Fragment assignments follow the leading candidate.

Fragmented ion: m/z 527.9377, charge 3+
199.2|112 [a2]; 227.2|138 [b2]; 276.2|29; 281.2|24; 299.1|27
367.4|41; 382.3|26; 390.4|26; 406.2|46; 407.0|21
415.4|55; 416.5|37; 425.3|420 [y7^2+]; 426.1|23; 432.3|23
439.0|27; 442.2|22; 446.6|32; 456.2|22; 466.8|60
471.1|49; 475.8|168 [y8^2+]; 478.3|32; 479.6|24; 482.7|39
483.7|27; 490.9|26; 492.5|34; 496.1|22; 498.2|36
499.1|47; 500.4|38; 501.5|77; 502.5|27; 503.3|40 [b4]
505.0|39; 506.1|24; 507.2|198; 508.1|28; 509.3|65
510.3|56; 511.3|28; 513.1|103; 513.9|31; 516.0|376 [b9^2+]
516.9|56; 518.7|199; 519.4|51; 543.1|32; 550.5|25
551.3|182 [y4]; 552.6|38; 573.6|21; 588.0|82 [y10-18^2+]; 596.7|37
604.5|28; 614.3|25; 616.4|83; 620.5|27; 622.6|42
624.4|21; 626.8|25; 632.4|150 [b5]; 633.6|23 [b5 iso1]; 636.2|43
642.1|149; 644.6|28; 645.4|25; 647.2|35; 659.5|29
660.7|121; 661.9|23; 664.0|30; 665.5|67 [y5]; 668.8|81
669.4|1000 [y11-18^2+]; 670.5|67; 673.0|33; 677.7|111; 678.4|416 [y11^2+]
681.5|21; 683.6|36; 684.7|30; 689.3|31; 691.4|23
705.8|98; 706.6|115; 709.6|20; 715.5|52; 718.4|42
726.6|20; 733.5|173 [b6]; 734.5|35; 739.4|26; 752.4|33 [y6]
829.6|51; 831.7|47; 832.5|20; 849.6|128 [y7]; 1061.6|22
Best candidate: LIYIETPSNPC[Carbamidomethyl]FK
Confidence in the match: very high, 99%
Competing matches: -
Modified residues: carbamidomethylation on C11; Chemical formula: C73H112N16O21S; Intensity explained: 48%; Protein: cysteine-S-conjugate beta-lyase (NWMN_0350, A0A0H3K6W7); Location: 138-150; Observed mass: 1580.791 Da; Order not shown by the fragments: Y3-I4, P10-K13

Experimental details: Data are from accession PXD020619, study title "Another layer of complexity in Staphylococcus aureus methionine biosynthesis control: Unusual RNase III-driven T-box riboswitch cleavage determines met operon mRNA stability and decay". The biological material was derived from Staphylococcus aureus subsp. aureus str. Newman. Sample details: strain: Newman; material: cells; medium: chemically defined medium without methionine; treatment: methionine addition after methionine deprivation; dose: 10 mM methionine; time: 60 min after methionine addition; method: Orbitrap Elite, label-free. Proteins were proteolysed with trypsin. The peptide ions were fragmented by CID. Expect fragment mass errors of up to 0.5 m/z.